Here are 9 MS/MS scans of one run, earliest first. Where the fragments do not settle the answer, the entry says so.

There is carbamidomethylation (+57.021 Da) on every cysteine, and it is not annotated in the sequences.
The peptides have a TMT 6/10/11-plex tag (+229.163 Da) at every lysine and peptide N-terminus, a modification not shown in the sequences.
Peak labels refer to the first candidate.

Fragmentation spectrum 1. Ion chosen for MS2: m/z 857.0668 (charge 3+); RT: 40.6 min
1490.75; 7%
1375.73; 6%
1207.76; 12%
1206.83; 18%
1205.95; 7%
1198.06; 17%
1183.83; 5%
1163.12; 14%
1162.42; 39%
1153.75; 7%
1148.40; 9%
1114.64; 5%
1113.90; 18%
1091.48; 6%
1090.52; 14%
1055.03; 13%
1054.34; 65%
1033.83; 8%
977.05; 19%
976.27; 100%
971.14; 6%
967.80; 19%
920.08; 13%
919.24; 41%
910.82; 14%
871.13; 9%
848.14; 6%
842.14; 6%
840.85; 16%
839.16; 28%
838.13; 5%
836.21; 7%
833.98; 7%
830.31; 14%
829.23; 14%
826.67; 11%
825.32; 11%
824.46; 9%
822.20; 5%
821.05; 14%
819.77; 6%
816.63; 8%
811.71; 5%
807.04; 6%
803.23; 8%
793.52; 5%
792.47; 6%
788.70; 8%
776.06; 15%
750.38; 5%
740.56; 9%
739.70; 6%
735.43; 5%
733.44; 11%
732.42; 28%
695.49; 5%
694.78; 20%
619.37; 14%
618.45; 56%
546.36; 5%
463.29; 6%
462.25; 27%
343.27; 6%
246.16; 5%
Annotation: 246.16 = y2 +AR, 462.25 = y4 +SE, 1090.52 = y10, 871.13 = y17^2, 919.24 = y18^2 +P, 976.27 = y19^2 +N, 1113.90 = y21^2 +CD, 343.27 = b1 +L, 618.45 = b3 +CD, 732.42 = b4 +N, 740.56 = b12^2, 1054.34 = b18^2, 1162.42 = b20^2 +SE, 1198.06 = b21^2 +A, 1153.75 = b20-H2O^2, 463.29 = y4 iso1, 619.37 = b3 iso1, 733.44 = b4 iso1, 1091.48 = y10 iso1
Sequence: LCDNPPPAN(deam)GGRPCQGADSEAR
Probability: 70%
Also possible: LCDNPPPANGGRPCQ(deam)GADSEAR - 10%

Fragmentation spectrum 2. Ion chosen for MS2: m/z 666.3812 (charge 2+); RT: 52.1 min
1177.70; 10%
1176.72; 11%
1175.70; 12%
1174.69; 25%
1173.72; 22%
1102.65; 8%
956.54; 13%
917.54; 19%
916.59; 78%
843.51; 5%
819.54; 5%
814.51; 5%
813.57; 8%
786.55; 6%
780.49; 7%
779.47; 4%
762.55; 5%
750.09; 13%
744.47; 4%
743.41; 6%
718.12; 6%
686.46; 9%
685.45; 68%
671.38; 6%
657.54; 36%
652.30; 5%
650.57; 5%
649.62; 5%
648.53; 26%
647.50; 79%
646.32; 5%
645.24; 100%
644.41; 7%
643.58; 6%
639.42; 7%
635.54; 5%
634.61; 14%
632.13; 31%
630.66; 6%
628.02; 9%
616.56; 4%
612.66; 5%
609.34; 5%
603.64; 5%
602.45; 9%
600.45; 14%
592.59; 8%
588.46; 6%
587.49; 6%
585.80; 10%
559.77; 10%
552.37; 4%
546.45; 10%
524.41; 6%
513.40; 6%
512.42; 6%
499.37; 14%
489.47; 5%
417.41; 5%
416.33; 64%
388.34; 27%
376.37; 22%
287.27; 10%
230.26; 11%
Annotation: no ion series assigned
Sequence: unknown

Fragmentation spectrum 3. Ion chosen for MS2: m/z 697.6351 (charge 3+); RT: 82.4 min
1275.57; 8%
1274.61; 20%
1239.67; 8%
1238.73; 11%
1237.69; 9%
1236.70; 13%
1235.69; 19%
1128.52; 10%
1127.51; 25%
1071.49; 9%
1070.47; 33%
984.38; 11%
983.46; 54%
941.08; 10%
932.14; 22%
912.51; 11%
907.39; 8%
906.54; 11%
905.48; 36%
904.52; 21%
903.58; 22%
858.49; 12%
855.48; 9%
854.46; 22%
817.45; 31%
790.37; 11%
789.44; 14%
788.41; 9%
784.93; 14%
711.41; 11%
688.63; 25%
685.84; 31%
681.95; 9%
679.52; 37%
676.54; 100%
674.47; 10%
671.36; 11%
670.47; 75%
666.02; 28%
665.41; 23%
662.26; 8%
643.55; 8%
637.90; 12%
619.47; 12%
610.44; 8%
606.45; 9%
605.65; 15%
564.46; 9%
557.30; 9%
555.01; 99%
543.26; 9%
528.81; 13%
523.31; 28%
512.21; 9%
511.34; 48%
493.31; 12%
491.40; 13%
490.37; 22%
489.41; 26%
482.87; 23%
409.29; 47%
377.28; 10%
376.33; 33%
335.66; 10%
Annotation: 376.33 = y1 +K, 523.31 = y2 +M(ox), 817.45 = y4 +MM(diox), 409.29 = y4^2, 482.87 = y5^2 +F, 511.34 = y6^2 +G, 555.01 = y7^2 +S, 619.47 = y8^2 +E, 854.46 = b5, 983.46 = b6 +E, 1070.47 = b7 +S, 1127.51 = b8 +G, 564.46 = b8^2, 1274.61 = b9 +F, 637.90 = b9^2, 858.49 = b12^2 +MM(diox)M(ox), 610.44 = y8-H2O^2, 784.93 = b11^2 or y11-H2O^2, 377.28 = y1 iso1, 855.48 = b5 iso1, 984.38 = b6 iso1, 1071.49 = b7 iso1, 1128.52 = b8 iso1, 1275.57 = b9 iso1
Sequence: CDEGYESGFMM(diox)M(ox)K
Probability: 45%
Also possible: CDEGYESGFM(ox)M(diox)MK - 25%; CDEGYESGFM(ox)MM(diox)K - 20%

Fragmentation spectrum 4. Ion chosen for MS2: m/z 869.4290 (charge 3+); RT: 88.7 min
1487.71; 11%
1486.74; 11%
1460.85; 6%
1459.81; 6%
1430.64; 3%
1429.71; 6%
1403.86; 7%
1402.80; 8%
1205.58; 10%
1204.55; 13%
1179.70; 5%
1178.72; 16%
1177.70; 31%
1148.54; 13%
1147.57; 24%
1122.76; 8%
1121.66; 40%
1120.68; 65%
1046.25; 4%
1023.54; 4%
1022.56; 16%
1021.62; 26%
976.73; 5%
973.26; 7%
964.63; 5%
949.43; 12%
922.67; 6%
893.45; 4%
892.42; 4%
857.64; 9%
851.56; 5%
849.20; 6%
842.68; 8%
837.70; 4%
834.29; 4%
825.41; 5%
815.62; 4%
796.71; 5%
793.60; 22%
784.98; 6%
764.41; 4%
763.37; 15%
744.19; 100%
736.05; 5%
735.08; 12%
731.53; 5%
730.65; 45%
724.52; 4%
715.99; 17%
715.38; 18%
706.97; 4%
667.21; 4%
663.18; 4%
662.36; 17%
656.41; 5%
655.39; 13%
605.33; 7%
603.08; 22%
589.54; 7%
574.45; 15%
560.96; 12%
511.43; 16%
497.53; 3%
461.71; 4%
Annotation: 605.33 = y5, 662.36 = y6 +G, 763.37 = y7 +T, 892.42 = y8 +E, 949.43 = y9 +G, 1147.57 = y11 +PT, 574.45 = y11^2, 1204.55 = y12 +G, 603.08 = y12^2, 1429.71 = y14 +PQ, 715.38 = y14^2, 1486.74 = y15 +G, 744.19 = y15^2, 793.60 = y16^2 +V, 976.73 = y20^2, 655.39 = b5, 1021.62 = b9, 511.43 = b9^2, 1120.68 = b10 +V, 560.96 = b10^2, 1177.70 = b11 +G, 1402.80 = b13 +PQ, 1459.81 = b14 +G, 730.65 = b14^2, 973.26 = b19^2, 735.08 = y15-H2O^2, 724.52 = a6, 656.41 = b5 iso1, 663.18 = y6 iso1, 764.41 = y7 iso1, 1022.56 = b9 iso1, 1121.66 = b10 iso1, 1148.54 = y11 iso1, 1178.72 = b11 iso1, 1205.58 = y12 iso1, 1403.86 = b13 iso1, 1430.64 = y14 iso1, 1460.85 = b14 iso1, 1487.71 = y15 iso1
Sequence: TGPP(ox)GPP(ox)GVVGPQGPTGETGPM(ox)GER
Probability: 45%
Also possible: TGPP(ox)GPP(ox)GVVGPQGPTGETGP(ox)MGER - 20%

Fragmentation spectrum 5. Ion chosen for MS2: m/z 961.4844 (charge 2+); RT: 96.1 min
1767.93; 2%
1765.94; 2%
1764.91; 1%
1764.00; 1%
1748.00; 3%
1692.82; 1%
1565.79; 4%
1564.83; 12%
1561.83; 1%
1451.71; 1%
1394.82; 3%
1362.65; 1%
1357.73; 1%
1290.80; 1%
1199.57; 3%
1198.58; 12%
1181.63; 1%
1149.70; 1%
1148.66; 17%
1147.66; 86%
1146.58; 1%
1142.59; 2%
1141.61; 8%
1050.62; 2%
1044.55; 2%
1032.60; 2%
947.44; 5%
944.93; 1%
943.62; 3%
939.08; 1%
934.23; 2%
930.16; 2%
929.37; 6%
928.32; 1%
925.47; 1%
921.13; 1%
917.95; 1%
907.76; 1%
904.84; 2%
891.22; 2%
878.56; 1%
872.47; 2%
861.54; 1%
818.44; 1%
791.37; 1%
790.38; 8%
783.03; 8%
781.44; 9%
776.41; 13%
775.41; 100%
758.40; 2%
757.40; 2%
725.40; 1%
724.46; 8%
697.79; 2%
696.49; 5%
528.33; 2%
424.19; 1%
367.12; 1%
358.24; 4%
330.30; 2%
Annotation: 775.41 = y7, 947.44 = y9 +GD, 1141.61 = y11 +PP, 1198.58 = y12 +G, 1394.82 = y14 +PV, 697.79 = y14^2, 1564.83 = y16 +P(ox)G, 783.03 = y16^2, 358.24 = b2 +GA, 528.33 = b4 +P(ox)G, 724.46 = b6 +PV, 781.44 = b7 +G, 1032.60 = b10 +PPG, 1147.66 = b11 +D, 1561.83 = b15, 1748.00 = b17 +GE, 757.40 = y7-H2O, 872.47 = y8-H2O, 929.37 = y9-H2O, 330.30 = a2, 696.49 = a6, 725.40 = b6 iso1, 776.41 = y7 iso1, 1142.59 = y11 iso1, 1148.66 = b11 iso1, 1199.57 = y12 iso1, 1565.79 = y16 iso1
Sequence: GAP(ox)GPVGPPGDP(ox)GLMGER
Probability: 65%
Also possible: GAP(ox)GPVGPPGDPGLM(ox)GER - 10%

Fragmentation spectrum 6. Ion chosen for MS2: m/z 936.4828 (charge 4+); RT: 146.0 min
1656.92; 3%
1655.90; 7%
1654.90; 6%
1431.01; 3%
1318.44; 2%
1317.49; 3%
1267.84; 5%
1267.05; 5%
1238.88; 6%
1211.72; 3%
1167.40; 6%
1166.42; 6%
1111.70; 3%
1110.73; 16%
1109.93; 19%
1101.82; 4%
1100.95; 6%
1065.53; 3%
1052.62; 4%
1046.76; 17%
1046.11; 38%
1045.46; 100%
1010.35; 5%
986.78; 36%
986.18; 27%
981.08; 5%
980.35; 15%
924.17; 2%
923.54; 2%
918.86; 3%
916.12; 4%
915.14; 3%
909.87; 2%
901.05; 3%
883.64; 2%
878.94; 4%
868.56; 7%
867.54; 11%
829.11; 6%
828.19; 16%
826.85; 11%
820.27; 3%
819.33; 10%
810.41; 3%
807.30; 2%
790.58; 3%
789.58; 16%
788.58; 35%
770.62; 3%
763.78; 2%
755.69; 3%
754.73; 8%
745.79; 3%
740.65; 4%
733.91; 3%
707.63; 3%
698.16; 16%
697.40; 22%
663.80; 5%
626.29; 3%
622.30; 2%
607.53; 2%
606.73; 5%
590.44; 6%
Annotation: 826.85 = y15^2, 1045.46 = y19^2, 697.40 = y19^3, 1109.93 = y20^2 +E, 1166.42 = y21^2 +L, 1317.49 = y25^2, 986.18 = y28^3 +PPQ, 590.44 = b4, 788.58 = b6 +PT, 1211.72 = b10, 1654.90 = b15, 828.19 = b15^2, 1046.76 = b19^2, 770.62 = b6-H2O, 867.54 = b7-H2O or y7-NH3, 789.58 = b6 iso1, 1655.90 = b15 iso1
Sequence: TASTPTPPQTGGSLEPQPN(deam)GESPQVAVIIRPDDR
Probability: 45%
Also possible: TASTPTPPQTGGSLEPQPNGESPQ(deam)VAVIIRPDDR - 35%

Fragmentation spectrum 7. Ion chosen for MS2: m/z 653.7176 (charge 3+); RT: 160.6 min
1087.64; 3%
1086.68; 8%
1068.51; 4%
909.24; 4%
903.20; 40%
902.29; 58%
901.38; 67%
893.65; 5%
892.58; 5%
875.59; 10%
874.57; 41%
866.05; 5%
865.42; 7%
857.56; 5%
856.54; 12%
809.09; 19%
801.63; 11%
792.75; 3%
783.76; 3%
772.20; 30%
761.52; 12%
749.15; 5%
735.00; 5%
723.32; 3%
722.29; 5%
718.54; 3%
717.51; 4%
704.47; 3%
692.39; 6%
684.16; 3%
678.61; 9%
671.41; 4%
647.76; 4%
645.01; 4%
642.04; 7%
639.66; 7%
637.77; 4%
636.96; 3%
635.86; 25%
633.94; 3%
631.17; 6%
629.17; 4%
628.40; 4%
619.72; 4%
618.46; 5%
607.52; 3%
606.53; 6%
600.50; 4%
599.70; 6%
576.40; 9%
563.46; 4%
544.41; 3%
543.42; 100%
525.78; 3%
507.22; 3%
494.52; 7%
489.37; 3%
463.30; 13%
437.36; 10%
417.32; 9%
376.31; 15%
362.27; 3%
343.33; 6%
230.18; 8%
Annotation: 376.31 = y1 +K, 463.30 = y2 +S, 576.40 = y3 +L, 704.47 = y4 +Q, 761.52 = y5 +G, 874.57 = y6 +L, 1086.68 = y8 +PD, 671.41 = y10^2 +VR, 809.09 = y12^2 +GW(diox), 343.33 = b1 +L, 618.46 = b3 +GW(diox), 717.51 = b4 +V, 437.36 = b5^2 +R, 543.42 = b7^2 +PD, 628.40 = b9^2 +LG, 692.39 = b10^2 +Q, 856.54 = b5-NH3 or y6-H2O, 875.59 = y6 iso1, 1087.64 = y8 iso1
Sequence: LGW(diox)VRPDLGQLSK
Probability: 85%

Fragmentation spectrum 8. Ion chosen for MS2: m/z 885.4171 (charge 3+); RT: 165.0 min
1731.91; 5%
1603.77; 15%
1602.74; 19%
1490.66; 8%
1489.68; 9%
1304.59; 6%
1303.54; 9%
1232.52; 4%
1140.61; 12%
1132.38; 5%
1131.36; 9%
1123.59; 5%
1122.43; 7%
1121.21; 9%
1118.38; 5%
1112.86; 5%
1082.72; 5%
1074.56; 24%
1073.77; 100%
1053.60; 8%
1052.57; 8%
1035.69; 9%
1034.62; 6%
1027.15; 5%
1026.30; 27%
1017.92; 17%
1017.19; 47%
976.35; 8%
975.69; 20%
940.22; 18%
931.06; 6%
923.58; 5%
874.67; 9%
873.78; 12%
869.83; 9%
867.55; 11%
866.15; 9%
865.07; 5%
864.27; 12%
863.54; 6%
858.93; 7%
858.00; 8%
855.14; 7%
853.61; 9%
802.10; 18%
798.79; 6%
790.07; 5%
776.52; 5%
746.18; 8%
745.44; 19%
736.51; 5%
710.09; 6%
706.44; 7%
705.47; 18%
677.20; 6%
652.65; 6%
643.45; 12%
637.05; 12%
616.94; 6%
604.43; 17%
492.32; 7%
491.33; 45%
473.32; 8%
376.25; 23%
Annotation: 376.25 = y1 +K, 491.33 = y2 +D, 604.43 = y3 +L, 705.47 = y4 +T, 776.52 = y5 +A, 923.58 = y6 +M(ox), 1052.57 = y7 +E, 1232.52 = b8, 1303.54 = b9 +A, 710.09 = b10^2 +D, 1489.68 = b11 +A, 745.44 = b11^2, 1602.74 = b12 +I, 802.10 = b12^2, 940.22 = b14^2 +EM(ox), 975.69 = b15^2 +A, 1026.30 = b16^2 +T, 1082.72 = b17^2 +L, 473.32 = y2-H2O, 1034.62 = y7-H2O, 643.45 = b9-H2O^2, 736.51 = b11-H2O^2, 931.06 = b14-H2O^2, 1017.19 = b16-H2O^2, 1073.77 = b17-H2O^2, 492.32 = y2 iso1, 706.44 = y4 iso1, 1304.59 = b9 iso1, 1490.66 = b11 iso1, 1603.77 = b12 iso1
Sequence: YMEEM(diox)ADTADAIEM(ox)ATLDK
Probability: 50%
Also possible: YM(diox)EEMADTADAIEM(ox)ATLDK - 35%

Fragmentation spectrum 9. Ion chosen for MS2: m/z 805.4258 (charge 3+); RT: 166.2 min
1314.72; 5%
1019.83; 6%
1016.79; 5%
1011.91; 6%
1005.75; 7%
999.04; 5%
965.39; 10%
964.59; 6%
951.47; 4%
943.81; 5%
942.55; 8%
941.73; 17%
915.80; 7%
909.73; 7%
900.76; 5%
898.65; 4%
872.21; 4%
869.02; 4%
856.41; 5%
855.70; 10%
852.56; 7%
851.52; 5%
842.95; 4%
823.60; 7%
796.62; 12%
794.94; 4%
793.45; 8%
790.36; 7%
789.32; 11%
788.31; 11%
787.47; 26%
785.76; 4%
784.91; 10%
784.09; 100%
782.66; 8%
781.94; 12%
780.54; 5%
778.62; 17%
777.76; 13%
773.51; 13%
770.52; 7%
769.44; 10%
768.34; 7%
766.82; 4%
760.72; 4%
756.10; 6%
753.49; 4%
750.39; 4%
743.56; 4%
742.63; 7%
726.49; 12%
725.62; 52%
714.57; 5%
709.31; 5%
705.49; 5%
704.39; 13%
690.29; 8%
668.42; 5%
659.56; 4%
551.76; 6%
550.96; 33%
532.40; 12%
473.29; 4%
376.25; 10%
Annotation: 376.25 = y1 +K, 532.40 = y3 +GV, 704.39 = y5 +GD, 851.52 = y6 +M(ox), 964.59 = y7 +I, 550.96 = b8^2, 725.62 = b11^2 +SFD, 781.94 = b12^2 +I, 855.70 = b13^2 +M(ox), 941.73 = b15^2 +GD, 705.49 = y5 iso1
Sequence: RGGILCVDSFDIM(ox)GDGVK via the M+1 peak
Probability: 99%

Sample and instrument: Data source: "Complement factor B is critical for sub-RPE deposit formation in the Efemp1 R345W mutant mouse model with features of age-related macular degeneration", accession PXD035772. Source organism: Mus musculus. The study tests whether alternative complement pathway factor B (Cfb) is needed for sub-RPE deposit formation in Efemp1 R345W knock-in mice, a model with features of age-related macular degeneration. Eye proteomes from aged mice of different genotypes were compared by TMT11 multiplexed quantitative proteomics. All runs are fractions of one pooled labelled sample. Whole eyes minus lens; reduction, alkylation, ethanol-chloroform precipitation, trypsin digestion, TMT11 labelling, pooled, high-pH reversed-phase fractionation into 12 fractions, SPS-MS3 on Orbitrap Fusion Lumos. The protease used was trypsin. How were the spectra acquired? On Orbitrap Fusion Lumos, using CID. Expect fragment mass errors of up to 0.5 m/z.